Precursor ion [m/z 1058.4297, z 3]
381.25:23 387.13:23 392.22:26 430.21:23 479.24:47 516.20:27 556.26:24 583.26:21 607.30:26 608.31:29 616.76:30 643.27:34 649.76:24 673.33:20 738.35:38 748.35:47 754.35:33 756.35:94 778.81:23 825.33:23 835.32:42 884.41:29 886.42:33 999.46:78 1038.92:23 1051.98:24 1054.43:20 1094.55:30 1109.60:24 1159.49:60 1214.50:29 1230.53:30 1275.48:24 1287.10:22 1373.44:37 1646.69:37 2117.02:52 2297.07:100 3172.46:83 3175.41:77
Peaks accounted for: 392.22 (y4) | 479.24 (y5) | 516.20 (b7) | 607.30 (y6) | 738.35 (y7) | 999.46 (y9) | 1159.49 (y10) | 1230.53 (y11) | 1275.48 (b14-H2O)
Proposed sequence: GTGAGGDSGPEEDYLS[+79.9663]LGAEAC[+57.0215]NFMQSSSAK (35%); alternatively GTGAGGDS[+79.9663]GPEEDYLSLGAEAC[+57.0215]NFMQSSSAK (30%); alternatively GTGAGGDSGPEEDY[+79.9663]LSLGAEAC[+57.0215]NFMQSSSAK (5%)
The fragments leave the site open.

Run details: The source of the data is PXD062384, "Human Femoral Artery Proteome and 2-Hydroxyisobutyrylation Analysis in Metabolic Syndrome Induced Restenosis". Biological source: Homo sapiens. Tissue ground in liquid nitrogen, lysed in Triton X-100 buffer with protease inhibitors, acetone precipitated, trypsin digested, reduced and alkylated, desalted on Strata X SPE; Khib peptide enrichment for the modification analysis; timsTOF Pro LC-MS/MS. Proteins were proteolysed with trypsin. Mass spectrometer: timsTOF Pro. These are deconvoluted peaks, so an ion of higher charge, the precursor included, can appear at its 1+ m/z.